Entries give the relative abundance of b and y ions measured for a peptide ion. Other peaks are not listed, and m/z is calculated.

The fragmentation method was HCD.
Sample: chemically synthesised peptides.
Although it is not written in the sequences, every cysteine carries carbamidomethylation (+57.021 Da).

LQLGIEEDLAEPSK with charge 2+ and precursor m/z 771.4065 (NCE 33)
147.113 ... 0.188 <y1>
234.145 ... 0.103 <y2>
242.150 ... 1.000 <b2>
331.198 ... 0.761 <y3>
355.234 ... 0.087 <b3>
412.255 ... 0.096 <b4>
460.240 ... 0.126 <y4>
531.277 ... 0.136 <y5>
644.361 ... 0.127 <y6>
759.388 ... 0.096 <y7>
888.431 ... 0.128 <y8>
1017.474 ... 0.353 <y9>
1130.558 ... 0.084 <y10>
1187.579 ... 0.411 <y11>
1300.663 ... 0.430 <y12>

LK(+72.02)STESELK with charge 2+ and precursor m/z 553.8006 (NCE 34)
147.113 ... 0.188 <y1>
260.197 ... 0.180 <y2>
314.207 ... 0.203 <b2>
389.239 ... 0.034 <y3>
401.239 ... 0.058 <b3>
476.271 ... 0.127 <y4>
497.259 ... 0.075 <y8^2>
605.314 ... 0.079 <y5>
706.362 ... 0.168 <y6>
793.394 ... 1.000 <y7>
993.510 ... 0.233 <y8>

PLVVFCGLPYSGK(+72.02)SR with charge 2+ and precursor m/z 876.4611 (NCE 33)
175.119 ... 0.145 <y1>
211.144 ... 1.000 <b2>
262.151 ... 0.025 <y2>
310.213 ... 0.677 <b3>
409.281 ... 0.199 <b4>
519.289 ... 0.040 <y4>
556.349 ... 0.032 <b5>
606.321 ... 0.064 <y5>
769.384 ... 0.025 <y6>
866.437 ... 0.912 <y7>
979.521 ... 0.080 <y8>
1036.542 ... 0.330 <y9>

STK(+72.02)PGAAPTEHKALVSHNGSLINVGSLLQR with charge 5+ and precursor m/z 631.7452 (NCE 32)
175.119 ... 0.173 <y1>
189.087 ... 0.036 <b2>
208.634 ... 0.008 <y3^2>
265.176 ... 0.071 <y4^2>
303.178 ... 0.194 <y2>
308.692 ... 0.021 <y5^2>
337.203 ... 0.027 <y6^2>
386.737 ... 0.017 <y7^2>
416.262 ... 0.432 <y3>
443.759 ... 0.007 <y8^2>
450.233 ... 0.003 <b13^3>
486.256 ... 0.020 <b4>
503.283 ... 0.007 <y14^3>
529.346 ... 0.182 <y4>
595.648 ... 0.002 <b17^3>
614.314 ... 0.102 <b6>
616.378 ... 0.278 <y5>
633.662 ... 0.036 <b18^3>
639.328 ... 0.055 <b12^2>
652.669 ... 0.059 <b19^3>
673.399 ... 1.000 <y6>
674.846 ... 0.031 <b13^2>
681.680 ... 0.295 <b20^3>
685.352 ... 0.012 <b7>
685.891 ... 0.005 <y13^2>
719.375 ... 0.196 <b21^3>
731.388 ... 0.008 <b14^2>
757.069 ... 0.068 <b22^3>
772.468 ... 0.088 <y7>
780.923 ... 0.035 <b15^2>
795.084 ... 0.250 <b23^3>
824.439 ... 0.020 <b16^2>
828.106 ... 0.025 <b24^3>
847.114 ... 0.008 <b25^3>
883.452 ... 0.001 <b9>
886.510 ... 0.059 <y8>
892.968 ... 0.005 <b17^2>
949.990 ... 0.014 <b18^2>
951.514 ... 0.012 <b28^3>
978.500 ... 0.015 <b19^2>
989.544 ... 0.002 <y28^3>
1022.016 ... 0.015 <b20^2>
1078.558 ... 0.071 <b21^2>
1135.100 ... 0.026 <b22^2>
1136.630 ... 0.004 <y21^2>
1192.122 ... 0.017 <b23^2>
1560.838 ... 0.002 <b15>